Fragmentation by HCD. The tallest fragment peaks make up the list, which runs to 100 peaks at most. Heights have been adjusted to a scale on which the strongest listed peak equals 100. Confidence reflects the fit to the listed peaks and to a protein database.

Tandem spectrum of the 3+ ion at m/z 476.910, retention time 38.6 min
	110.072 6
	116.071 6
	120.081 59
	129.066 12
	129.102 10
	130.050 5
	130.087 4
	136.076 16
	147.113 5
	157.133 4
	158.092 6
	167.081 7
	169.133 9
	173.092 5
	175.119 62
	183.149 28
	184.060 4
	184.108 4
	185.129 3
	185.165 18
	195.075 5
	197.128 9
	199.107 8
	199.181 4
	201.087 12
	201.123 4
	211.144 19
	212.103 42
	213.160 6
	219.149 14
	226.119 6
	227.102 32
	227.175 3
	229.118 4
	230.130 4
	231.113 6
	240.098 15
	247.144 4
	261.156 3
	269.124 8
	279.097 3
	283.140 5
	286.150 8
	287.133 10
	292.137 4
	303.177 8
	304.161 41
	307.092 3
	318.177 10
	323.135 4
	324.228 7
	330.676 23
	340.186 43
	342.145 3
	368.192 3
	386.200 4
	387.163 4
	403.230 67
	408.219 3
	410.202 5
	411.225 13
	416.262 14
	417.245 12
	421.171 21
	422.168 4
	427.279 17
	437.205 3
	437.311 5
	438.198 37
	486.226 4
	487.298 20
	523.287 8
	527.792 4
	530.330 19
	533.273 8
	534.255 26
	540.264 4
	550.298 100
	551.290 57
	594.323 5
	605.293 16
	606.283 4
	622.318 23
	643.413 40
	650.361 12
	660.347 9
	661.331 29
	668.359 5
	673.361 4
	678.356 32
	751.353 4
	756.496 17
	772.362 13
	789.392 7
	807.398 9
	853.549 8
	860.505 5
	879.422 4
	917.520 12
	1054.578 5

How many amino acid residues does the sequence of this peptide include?
It has 12 residues.

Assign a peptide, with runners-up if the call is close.
PNPELAEQFVER
Assignment confidence: 99%

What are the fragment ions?
y1 = 175.119, y2 = 304.161, y3 = 403.230, y4 = 550.298, y5 = 678.356, y6 = 807.398, b2 = 212.103, b4 = 438.198, b6 = 622.318, b8 = 879.422, y1-NH3 = 158.092, y2-H2O = 286.150, y2-NH3 = 287.133, y3-NH3 = 386.200, y5-H2O = 660.347, y5-NH3 = 661.331, y5-H2O++ = 330.676, y6-H2O = 789.392, b2-NH3 = 195.075, b4-NH3 = 421.171, b5-H2O = 533.273, b5-NH3 = 534.255, b6-NH3 = 605.293, a2 = 184.108, a4 = 410.202, a6 = 594.323, int. LA-CO = 157.133, int. AE-CO = 173.092, int. LA = 185.129, int. PE-CO = 199.107, int. AE = 201.087, int. VE-CO = 201.123, int. FV-CO = 219.149, int. PE = 227.102, int. VE = 229.118, int. FV = 247.144, int. PEL = 340.186, int. PELA = 411.225, int. PELAE = 540.264, Imm-F = 120.081

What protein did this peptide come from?
Dynein axonemal intermediate chain 2 (DNAI2, Q9GZS0), residues 33 to 44.

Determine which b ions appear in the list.
b2, b4, b6 and b8.

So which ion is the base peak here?
What appears at m/z 550.298 is y4, namely the last 4 residues (FVER), charge 1+.

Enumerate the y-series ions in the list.
y1, y2, y3, y4, y5 and y6.